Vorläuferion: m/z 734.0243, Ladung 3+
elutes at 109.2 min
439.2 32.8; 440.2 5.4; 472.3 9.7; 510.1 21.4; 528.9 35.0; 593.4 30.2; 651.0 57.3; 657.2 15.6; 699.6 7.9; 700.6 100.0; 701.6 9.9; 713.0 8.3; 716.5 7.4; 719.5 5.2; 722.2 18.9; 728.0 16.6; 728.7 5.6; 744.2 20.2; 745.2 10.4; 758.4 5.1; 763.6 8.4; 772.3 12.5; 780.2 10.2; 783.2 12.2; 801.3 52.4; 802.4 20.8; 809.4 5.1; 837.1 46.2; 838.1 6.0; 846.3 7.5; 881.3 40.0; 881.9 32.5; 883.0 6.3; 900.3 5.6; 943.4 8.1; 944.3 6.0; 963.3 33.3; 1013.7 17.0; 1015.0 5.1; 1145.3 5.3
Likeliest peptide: [TMT6plex]-YC[Carbamidomethyl]VQYLEDVGSFAYTR, firm, 99%
Formula: C97[13C]4H147N22[15N]O30S
Precursor error: +0.1 ppm
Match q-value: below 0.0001
Taxon: Mus musculus
Measured neutral mass: 2199.051 Da
Order not fixed by the main ion series: Y1-Q4, L6-D8
Identified fragments:
439.2 y3
440.2 y3+i
472.3 b5^2
510.1 y4
651.0 b8^2
657.2 y5
700.6 b9^2
728.0 precursor-18^3
728.7 b10^2
744.2 y6
745.2 y6+i
772.3 b11^2
780.2 b4
783.2 y7-18
801.3 y7
802.4 y7+i
881.3 b13^2
900.3 y8
943.4 b5
944.3 b5+i
963.3 b14^2
1013.7 b15^2

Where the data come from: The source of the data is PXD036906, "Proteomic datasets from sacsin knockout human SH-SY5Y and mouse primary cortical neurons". Organism: Mus musculus. The digest was prepared with trypsin. Ion dissociation was performed by CID. Fragment tolerance: 0.5 m/z.